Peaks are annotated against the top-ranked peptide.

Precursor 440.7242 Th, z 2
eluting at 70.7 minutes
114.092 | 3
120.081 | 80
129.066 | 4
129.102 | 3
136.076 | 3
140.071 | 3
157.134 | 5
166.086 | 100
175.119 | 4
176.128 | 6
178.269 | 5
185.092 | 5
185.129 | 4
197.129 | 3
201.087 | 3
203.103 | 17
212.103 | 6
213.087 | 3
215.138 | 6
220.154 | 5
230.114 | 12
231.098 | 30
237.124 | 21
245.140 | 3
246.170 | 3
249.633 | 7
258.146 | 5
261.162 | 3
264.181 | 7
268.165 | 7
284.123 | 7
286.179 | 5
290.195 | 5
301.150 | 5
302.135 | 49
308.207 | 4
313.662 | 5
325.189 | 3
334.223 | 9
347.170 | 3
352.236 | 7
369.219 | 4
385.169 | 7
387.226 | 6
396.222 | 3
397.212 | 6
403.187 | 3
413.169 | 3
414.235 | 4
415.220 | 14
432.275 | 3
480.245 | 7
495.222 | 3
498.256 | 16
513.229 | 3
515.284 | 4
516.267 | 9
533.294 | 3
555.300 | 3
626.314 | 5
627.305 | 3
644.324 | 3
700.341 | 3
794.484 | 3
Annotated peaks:
mz,ion
166.086,y1
237.124,y2
231.098,b2
302.135,b3
415.220,b4
516.267,b5
644.324,b6
347.170,y3-H2O
213.087,b2-H2O
284.123,b3-H2O
397.212,b4-H2O
498.256,b5-H2O
626.314,b6-H2O
627.305,b6-NH3
203.103,a2
387.226,a4
157.134,internal-AL-CO
185.129,internal-AL
197.129,internal-LT-H2O
201.087,internal-EA
212.103,internal-TQ-H2O
215.138,internal-LT
230.114,internal-TQ
268.165,internal-ALT-H2O
286.179,internal-ALT
301.150,internal-TQA
414.235,internal-ALTQ
120.081,immonium F
Candidates:
  TEALTQAF: 99%
PTMs: none | Theoretical neutral mass: 879.4338 Da | Precursor error: +0.1 ppm | Intensity explained: 74% | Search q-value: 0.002 | Organism: Homo sapiens | Order taken from the database: T1-E2

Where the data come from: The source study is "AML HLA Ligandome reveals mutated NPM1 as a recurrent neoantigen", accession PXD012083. The sample analysed here came from Homo sapiens. Conditions of this sample: clinical group: acute myeloid leukemia; extract: HLA-bound peptides (immunoprecipitation). Measurement was carried out with no protease digestion. Fragmented using HCD.